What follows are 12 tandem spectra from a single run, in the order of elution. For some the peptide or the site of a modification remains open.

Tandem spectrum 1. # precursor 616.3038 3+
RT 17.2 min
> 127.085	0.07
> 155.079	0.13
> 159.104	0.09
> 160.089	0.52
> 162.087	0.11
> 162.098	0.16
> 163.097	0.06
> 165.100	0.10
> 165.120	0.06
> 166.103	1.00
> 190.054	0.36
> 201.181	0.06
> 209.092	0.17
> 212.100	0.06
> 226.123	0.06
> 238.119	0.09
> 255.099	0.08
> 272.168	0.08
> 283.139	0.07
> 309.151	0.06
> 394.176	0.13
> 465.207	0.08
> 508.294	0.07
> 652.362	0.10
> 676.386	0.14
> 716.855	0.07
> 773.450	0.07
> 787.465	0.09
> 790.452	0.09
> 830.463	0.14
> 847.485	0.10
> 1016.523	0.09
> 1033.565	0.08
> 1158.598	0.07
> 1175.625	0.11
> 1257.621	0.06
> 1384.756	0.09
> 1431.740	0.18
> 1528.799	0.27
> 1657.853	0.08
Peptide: (ac)-M(ox)EPGAGAAAGEGPPAPRPR (0.90)
Protein's organism: Felis catus | Measured neutral mass: 1845.890 Da | Order taken from the database: G4-A7, G10-E11, G12-R17, P18-R19
Ion assignments: y2 (272.168), y8 (847.485), y10 (1033.565), y12 (1175.625), y16 (1431.740), y17 (1528.799), y18 (1657.853), b1 (190.054), y4-NH3 (508.294), y6-NH3 (676.386), y7-NH3 (773.450), y8-NH3 (830.463), y10-NH3 (1016.523), y12-NH3 (1158.598), b2-CH4SO (255.099), internal-PGAG (283.139)

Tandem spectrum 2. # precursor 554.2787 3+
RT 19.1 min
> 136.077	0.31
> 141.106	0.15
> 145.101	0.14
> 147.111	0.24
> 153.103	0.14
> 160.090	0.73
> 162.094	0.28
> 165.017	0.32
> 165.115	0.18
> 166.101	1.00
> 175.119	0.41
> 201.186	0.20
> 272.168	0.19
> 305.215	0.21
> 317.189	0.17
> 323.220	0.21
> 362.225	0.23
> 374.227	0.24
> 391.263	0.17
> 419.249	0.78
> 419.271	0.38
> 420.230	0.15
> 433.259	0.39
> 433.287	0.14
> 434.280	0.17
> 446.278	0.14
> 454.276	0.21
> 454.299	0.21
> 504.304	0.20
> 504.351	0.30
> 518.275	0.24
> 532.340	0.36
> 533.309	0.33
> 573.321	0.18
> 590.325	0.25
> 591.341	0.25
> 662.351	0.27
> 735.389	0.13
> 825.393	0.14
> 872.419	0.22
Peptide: (itraq8)-QAC(cam)ATYESASLR (0.99)
Protein's organism: Felis catus | Measured neutral mass: 1659.814 Da | Order taken from the database: Q1-A2, C3-A4, T5-Y6, A9-L11
Ion assignments: y1 (175.119), y4 (446.278), y5 (533.309), y6 (662.351), b2 (504.304), b4 (735.389), imm Y (136.077), intact tag (305.215)

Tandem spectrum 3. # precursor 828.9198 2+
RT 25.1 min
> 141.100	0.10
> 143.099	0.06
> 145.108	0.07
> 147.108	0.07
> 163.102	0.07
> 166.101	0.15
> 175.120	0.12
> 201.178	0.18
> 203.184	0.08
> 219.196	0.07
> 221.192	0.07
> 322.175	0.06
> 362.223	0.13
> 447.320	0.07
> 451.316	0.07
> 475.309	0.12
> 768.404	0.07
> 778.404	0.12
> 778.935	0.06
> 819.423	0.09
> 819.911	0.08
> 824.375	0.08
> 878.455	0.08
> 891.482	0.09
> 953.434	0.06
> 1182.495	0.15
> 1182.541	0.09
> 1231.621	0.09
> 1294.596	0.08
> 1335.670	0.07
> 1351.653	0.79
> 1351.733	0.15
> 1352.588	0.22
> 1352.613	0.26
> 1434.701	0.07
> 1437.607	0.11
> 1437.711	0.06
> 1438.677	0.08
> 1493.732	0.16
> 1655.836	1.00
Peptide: (itraq8)-GITQEQMNEFR (0.90)
Protein's organism: Felis catus | Measured neutral mass: 1655.825 Da | Order taken from the database: G1-I2, T3-Q4, Q6-E9
Ion assignments: y1 (175.120), y6 (824.375), y7 (953.434), y9 (1182.541), b2 (475.309), b9 (1335.670), a2 (447.320), prec-H2O²⁺ (819.911)

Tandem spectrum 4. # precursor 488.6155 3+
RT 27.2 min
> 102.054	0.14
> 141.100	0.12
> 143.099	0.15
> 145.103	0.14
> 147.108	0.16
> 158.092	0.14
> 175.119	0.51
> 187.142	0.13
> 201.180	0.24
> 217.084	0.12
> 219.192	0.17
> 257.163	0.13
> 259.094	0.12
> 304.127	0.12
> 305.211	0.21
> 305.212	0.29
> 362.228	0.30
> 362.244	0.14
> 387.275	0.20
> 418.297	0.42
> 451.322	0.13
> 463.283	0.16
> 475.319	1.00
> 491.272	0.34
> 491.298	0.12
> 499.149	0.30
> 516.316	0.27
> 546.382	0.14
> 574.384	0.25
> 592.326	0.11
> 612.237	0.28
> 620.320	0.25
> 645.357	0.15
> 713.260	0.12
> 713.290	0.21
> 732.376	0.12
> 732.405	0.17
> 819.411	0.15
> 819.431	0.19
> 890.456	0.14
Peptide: (itraq8)-IGVASSEELVR (0.99)
Protein's organism: Felis catus | Measured neutral mass: 1462.825 Da | Order taken from the database: L9-V10
Ion assignments: y1 (175.119), y3 (387.275), y4 (516.316), y5 (645.357), y6 (732.376), y7 (819.411), y8 (890.456), b1 (418.297), b2 (475.319), b3 (574.384), y1-NH3 (158.092), y2-NH3 (257.163), a3 (546.382), internal-SE (217.084), internal-EE (259.094), imm E (102.054), intact tag (305.212)

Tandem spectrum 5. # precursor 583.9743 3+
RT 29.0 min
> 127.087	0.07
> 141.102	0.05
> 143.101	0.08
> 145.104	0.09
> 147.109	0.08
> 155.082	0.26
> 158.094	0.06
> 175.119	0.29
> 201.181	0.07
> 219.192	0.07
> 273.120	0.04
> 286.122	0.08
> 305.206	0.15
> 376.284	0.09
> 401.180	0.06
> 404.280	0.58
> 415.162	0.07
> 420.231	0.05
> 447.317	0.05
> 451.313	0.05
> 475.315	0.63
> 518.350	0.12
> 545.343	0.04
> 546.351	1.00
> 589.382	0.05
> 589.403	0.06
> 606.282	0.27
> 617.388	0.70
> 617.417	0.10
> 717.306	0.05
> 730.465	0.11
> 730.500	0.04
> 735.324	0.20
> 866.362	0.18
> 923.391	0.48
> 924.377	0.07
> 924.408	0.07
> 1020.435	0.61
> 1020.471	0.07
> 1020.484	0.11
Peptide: (itraq8)-VAAALPGMESTQDR (0.99)
Protein's organism: Felis catus | Measured neutral mass: 1748.901 Da | Order taken from the database: S10-D13
Ion assignments: y1 (175.119), y5 (606.282), y6 (735.324), y7 (866.362), y8 (923.391), y9 (1020.435), b1 (404.280), b2 (475.315), b3 (546.351), b4 (617.388), b5 (730.465), y1-NH3 (158.094), y2-NH3 (273.120), y3-NH3 (401.180), y6-H2O (717.306), a1 (376.284), a2 (447.317), a3 (518.350), internal-PG-CO (127.087), internal-PG (155.082), internal-PGM (286.122), internal-PGME (415.162)

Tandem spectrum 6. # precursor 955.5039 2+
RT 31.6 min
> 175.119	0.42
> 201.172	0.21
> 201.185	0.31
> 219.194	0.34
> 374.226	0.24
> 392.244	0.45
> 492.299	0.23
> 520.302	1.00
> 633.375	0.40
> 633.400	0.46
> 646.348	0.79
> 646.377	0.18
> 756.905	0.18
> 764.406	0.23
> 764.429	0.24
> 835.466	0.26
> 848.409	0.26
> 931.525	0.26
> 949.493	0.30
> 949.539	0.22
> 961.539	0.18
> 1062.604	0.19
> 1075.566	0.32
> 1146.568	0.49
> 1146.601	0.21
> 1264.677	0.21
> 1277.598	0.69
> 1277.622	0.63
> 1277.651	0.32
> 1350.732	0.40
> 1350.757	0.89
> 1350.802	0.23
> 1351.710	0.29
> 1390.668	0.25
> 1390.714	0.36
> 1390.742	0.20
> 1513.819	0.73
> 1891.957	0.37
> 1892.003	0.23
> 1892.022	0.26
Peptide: (itraq8)-SGAIMANLSDTEIQR (0.99)
Protein's organism: Felis catus | Measured neutral mass: 1908.993 Da | Order taken from the database: G2-A3, S9-D10, T11-Q14
Ion assignments: y1 (175.119), y5 (646.348), y7 (848.409), y10 (1146.568), y11 (1277.622), y12 (1390.714), b1 (392.244), b3 (520.302), b4 (633.400), b5 (764.429), b6 (835.466), b7 (949.493), b8 (1062.604), a3 (492.299)

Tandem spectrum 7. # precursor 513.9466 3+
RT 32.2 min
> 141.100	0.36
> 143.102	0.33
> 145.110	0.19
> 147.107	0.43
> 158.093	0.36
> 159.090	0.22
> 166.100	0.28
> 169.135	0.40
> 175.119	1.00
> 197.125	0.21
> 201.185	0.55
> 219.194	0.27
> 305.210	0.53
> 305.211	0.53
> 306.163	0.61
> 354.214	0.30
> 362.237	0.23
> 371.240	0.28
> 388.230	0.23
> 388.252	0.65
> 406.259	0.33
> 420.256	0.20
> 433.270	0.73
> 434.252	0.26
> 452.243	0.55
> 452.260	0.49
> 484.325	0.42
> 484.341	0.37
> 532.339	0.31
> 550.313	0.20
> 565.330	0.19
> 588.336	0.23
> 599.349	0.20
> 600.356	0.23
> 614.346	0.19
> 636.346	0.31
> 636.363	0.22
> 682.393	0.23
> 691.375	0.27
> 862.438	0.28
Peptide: (itraq8)-TFEVC(cam)DLPVR (0.75)
Measured neutral mass: 1538.818 Da
Ion assignments: y1 (175.119), y3 (371.240), y4 (484.325), y5 (599.349), b1 (406.259), y1-NH3 (158.093), y3-NH3 (354.214), intact tag (305.211)

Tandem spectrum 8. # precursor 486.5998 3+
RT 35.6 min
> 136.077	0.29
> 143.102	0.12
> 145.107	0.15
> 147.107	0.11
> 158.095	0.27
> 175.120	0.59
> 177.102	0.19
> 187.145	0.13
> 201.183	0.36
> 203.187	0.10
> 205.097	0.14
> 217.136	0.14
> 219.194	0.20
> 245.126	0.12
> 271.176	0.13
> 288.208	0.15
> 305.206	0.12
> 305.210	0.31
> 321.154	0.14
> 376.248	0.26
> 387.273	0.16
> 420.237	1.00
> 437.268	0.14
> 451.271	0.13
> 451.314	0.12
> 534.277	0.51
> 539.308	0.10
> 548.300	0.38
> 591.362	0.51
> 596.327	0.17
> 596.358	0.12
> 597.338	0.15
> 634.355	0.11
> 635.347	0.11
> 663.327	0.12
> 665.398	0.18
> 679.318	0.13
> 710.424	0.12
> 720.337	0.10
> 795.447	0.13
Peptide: (itraq8)-DNEGFGFVLR (0.90)
Protein's organism: Felis catus | Measured neutral mass: 1456.778 Da | Order taken from the database: G6-F7
Ion assignments: y1 (175.120), y2 (288.208), y3 (387.273), y5 (591.362), y7 (795.447), b1 (420.237), b2 (534.277), b3 (663.327), b4 (720.337), y1-NH3 (158.095), y2-NH3 (271.176), internal-GF-CO (177.102), internal-GF (205.097)

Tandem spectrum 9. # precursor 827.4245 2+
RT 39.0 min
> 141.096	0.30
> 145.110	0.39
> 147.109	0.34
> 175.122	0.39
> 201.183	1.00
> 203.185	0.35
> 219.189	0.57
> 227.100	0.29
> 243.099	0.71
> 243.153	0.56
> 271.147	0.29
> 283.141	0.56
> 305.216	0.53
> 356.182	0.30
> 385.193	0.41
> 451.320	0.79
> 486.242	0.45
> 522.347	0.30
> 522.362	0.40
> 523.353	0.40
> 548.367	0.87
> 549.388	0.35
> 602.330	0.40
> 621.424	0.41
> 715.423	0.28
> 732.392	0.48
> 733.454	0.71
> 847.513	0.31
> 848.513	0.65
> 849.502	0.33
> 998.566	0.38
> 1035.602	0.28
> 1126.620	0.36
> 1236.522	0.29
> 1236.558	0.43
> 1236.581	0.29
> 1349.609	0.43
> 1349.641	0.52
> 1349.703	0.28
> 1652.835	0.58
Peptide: (itraq8)-LFYSTFATEDR (0.60)
Measured neutral mass: 1652.834 Da
Ion assignments: y1 (175.122), y10 (1236.558)

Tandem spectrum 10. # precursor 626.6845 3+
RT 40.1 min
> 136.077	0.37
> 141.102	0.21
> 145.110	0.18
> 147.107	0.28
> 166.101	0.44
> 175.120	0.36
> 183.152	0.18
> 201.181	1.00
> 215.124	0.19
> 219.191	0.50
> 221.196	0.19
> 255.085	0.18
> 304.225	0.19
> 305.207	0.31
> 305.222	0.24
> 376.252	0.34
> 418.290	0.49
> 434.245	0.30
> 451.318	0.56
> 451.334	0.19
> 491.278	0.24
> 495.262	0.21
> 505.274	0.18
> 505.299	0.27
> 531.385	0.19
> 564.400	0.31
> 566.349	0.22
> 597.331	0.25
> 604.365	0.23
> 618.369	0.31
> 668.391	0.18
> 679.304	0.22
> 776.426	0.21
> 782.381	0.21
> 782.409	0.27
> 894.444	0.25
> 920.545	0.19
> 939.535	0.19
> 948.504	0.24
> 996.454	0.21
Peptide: (itraq8)-AELQAQIAFLQGER (0.50) or (itraq8)-ALDESHNQNLK(itraq8) isolated at M+1 (0.20)
The evidence is split between these peptides.
Measured neutral mass: 1877.032 Da
Ion assignments (top candidate): y1 (175.120), b1 (376.252), b2 (505.299), b3 (618.369)

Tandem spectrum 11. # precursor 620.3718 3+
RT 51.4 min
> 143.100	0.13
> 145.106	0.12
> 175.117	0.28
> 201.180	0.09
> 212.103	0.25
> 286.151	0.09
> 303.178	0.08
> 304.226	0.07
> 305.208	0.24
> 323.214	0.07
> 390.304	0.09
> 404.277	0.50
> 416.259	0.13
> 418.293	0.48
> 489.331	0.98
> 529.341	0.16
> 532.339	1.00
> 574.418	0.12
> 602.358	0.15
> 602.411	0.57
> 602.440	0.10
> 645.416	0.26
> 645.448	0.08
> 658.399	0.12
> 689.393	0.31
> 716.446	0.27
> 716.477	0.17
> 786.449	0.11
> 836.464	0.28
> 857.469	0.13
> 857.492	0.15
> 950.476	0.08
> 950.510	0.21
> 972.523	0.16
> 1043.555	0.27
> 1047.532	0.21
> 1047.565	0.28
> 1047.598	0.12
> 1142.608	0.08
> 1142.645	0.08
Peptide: (itraq8)-IALPLPNFSSLNLR (0.99)
Protein's organism: Felis catus | Measured neutral mass: 1858.094 Da | Order taken from the database: P4-L5, S10-L13
Ion assignments: y1 (175.117), y5 (602.358), y6 (689.393), y7 (836.464), y8 (950.510), y9 (1047.565), b1 (418.293), b2 (489.331), b3 (602.411), y10-H2O (1142.645), a1 (390.304), a3 (574.418), internal-PN (212.103), intact tag (305.208)

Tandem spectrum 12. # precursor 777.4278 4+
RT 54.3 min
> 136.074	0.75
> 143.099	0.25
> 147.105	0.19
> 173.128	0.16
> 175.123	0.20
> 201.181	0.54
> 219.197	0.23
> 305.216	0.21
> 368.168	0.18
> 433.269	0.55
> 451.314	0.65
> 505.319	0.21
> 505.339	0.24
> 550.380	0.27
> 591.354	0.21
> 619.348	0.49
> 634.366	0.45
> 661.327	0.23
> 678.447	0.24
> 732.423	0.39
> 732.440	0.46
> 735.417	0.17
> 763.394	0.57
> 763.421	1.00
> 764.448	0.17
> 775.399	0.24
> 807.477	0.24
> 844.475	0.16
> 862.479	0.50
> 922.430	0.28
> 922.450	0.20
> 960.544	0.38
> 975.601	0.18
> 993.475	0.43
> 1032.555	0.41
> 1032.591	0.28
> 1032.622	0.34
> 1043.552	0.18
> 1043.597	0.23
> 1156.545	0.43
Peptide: (itraq8)-TVEEVLGYFGVNESTGLSLEQVK(itraq8) (0.90)
Protein's organism: Felis catus | Measured neutral mass: 3105.682 Da | Order taken from the database: T1-V2, L6-G7, Y8-L19
Ion assignments: y1 (451.314), y2 (550.380), y3 (678.447), y4 (807.477), b2 (505.319), b3 (634.366), b4 (763.421), b5 (862.479), b7 (1032.591), b5-H2O (844.475), a4 (735.417), imm Y (136.074)

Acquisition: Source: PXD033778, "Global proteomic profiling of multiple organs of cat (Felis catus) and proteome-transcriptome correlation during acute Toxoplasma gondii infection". Origin (species): Felis catus. The protein sample was treated with trypsin for digestion. These spectra were measured on TripleTOF 5600.